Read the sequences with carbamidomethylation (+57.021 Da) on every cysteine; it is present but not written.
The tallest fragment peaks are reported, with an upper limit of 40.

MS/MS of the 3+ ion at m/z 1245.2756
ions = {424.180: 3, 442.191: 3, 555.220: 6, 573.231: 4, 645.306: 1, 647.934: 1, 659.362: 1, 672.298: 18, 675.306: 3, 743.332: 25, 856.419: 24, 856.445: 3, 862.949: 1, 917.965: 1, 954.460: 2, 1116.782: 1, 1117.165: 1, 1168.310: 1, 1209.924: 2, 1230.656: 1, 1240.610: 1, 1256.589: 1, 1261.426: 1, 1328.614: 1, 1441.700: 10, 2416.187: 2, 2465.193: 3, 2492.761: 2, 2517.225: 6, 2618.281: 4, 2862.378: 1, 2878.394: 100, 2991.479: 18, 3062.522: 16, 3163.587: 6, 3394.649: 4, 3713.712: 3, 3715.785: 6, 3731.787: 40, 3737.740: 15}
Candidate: [-17.0265]-QASATMVALPYTTQSNSYIHIGVDTAELELGDNLK (strong, 90%)
Modified residues: cyclisation to pyroglutamate on the N-terminus
Chemical formula: C163H257N41O57S
Calculated monoisotopic mass: 3732.8193 Da
Precursor error: -3.8 ppm
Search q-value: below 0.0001
Order not fixed by the main ion series: Q1-T5, P10-Y11, Q14-K35
Annotation: {"b5-H2O": 424.180, "b5": 442.191, "b6-H2O": 555.220, "b6": 573.231, "b7": 672.298, "b8": 743.332, "b9": 856.419, "y22": 2416.187, "y23": 2517.225, "y24": 2618.281, "y26": 2878.394, "y27": 2991.479, "y28": 3062.522}

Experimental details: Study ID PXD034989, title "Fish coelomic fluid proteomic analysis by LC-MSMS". Digestion enzyme: trypsin. Spectra from timsTOF Pro.